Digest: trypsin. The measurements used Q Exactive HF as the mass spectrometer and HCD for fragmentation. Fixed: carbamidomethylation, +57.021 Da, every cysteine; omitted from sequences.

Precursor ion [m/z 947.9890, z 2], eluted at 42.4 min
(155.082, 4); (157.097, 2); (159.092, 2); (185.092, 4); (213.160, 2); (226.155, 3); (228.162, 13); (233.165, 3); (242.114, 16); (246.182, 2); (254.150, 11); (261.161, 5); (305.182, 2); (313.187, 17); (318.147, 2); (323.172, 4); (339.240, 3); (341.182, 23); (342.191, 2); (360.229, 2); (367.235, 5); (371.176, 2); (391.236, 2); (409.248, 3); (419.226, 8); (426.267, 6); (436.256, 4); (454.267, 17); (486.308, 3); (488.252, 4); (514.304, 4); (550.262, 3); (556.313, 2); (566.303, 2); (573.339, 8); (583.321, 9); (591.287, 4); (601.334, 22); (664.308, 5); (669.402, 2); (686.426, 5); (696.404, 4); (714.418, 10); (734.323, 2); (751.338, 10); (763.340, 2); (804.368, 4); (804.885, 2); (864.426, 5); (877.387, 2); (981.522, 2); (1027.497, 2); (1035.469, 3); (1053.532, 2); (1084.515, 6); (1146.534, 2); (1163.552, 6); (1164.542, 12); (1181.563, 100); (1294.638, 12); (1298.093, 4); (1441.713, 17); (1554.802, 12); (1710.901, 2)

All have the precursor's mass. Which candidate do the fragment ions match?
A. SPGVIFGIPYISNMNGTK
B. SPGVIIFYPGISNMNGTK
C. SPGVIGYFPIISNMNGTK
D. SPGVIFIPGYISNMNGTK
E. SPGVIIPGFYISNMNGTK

D, peptide SPGVIFIPGYISNMNGTK. b and y ions matched to peaks: 16 for A, 16 for B, 13 for C, 20 for D and 14 for E.

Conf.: very strong, 99%
Interpreted peaks: [(155.082, "internal PG"), (157.097, "a2+"), (185.092, "b2+"), (213.160, "internal VI"), (233.165, "internal IF-CO"), (242.114, "b3+"), (254.150, "internal PGV"), (261.161, "internal IF"), (305.182, "y3+"), (313.187, "a4+"), (318.147, "internal PGY"), (323.172, "b4-H2O+"), (341.182, "b4+"), (360.229, "internal VIF"), (367.235, "internal PGVI"), (419.226, "y4+"), (436.256, "b5-H2O+"), (454.267, "b5+"), (514.304, "internal PGVIF"), (550.262, "y5+"), (573.339, "a6+"), (583.321, "b6-H2O+"), (591.287, "y11++"), (601.334, "b6+"), (664.308, "y6+"), (686.426, "a7+"), (696.404, "b7-H2O+"), (714.418, "b7+"), (734.323, "y7-NH3+"), (751.338, "y7+"), (864.426, "y8+"), (1027.497, "y9+"), (1084.515, "y10+"), (1163.552, "y11-H2O+"), (1164.542, "y11-NH3+"), (1181.563, "y11+"), (1294.638, "y12+"), (1441.713, "y13+"), (1554.802, "y14+"), (1710.901, "y16+")]